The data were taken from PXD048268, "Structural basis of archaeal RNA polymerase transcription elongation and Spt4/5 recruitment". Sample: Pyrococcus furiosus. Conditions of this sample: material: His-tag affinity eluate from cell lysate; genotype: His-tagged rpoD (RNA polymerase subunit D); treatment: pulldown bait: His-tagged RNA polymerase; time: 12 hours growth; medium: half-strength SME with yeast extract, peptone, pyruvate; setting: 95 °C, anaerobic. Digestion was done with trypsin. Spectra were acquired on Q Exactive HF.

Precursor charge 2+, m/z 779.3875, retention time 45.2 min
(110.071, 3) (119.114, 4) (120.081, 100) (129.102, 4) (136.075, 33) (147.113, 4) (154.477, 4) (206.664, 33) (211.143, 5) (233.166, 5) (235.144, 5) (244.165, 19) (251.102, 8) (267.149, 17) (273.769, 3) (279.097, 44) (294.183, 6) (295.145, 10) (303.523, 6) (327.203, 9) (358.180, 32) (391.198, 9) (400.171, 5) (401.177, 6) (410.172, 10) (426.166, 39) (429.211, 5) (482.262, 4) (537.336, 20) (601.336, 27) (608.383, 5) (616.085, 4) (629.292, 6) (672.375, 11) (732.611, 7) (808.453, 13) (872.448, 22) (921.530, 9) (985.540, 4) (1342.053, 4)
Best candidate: YDFFIAEAPLM[Oxidation]PK (0.99)
Mods: oxidation on M11; Molecular formula: C75H108N14O20S; Intensity explained: 78%; Bonds covered: 9 of 12; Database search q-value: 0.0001; Species: Pyrococcus furiosus
Fragment annotation: imm(F) = 120.08, y1-H2O = 129.10, imm(Y) = 136.08, y1 = 147.11, int PL = 211.14, y2 = 244.17, a2 = 251.10, int FF-CO = 267.15, b2 = 279.10, int FF = 295.15, y3-CH4SO = 327.20, int PLM[Oxidation] = 358.18, y3 = 391.20, int DFF = 410.17, b3 = 426.17, y5-CH4SO = 537.34, y5 = 601.34, y6 = 672.38, y8-CH4SO = 808.45, y8 = 872.45, y9 = 985.54